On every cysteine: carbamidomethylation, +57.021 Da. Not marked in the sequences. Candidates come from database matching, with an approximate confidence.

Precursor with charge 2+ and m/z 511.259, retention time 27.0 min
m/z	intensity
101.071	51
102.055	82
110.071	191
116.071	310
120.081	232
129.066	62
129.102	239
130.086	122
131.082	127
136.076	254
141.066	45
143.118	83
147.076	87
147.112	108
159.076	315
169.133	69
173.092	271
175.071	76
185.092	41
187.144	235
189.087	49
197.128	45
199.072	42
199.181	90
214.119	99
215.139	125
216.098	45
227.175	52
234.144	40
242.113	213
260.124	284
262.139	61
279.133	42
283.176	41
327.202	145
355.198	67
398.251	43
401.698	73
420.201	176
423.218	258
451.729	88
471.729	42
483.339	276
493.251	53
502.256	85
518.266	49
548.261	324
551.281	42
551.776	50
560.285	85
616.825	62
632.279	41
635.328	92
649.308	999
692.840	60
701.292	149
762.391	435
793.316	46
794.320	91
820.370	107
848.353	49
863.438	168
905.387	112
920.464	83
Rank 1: TGTLTQNRM
How sure: 0.99
Other contenders: nothing close
Modifications: none; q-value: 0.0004; Precursor neutral mass: 1020.503 Da
Identified fragments: y_5 (649.308), y_6 (762.391), y_4 (548.261), b_2 (159.076), b_3 (260.124), y_7-H2O++ (423.218), int. TL-CO (187.144), b_3-H2O (242.113), y_3 (420.201), y_7 (863.438), a_2 (131.082), int. TL (215.139), y_8-H2O++ (451.729), precursor-H2O++ (502.256), y_8 (920.464), b_4-H2O (355.198), Imm-Q (101.071), b_2-H2O (141.066), int. TL-H2O (197.128), y_5-NH3 (632.279)

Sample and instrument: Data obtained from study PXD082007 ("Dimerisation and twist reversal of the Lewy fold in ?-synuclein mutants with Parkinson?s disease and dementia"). This one is from Homo sapiens. Sample details: material: brain; extract: sarkosyl-insoluble fraction; method: label-free LC-MS/MS, Q Exactive Plus. The digest was prepared with trypsin. Spectra were acquired by HCD fragmentation.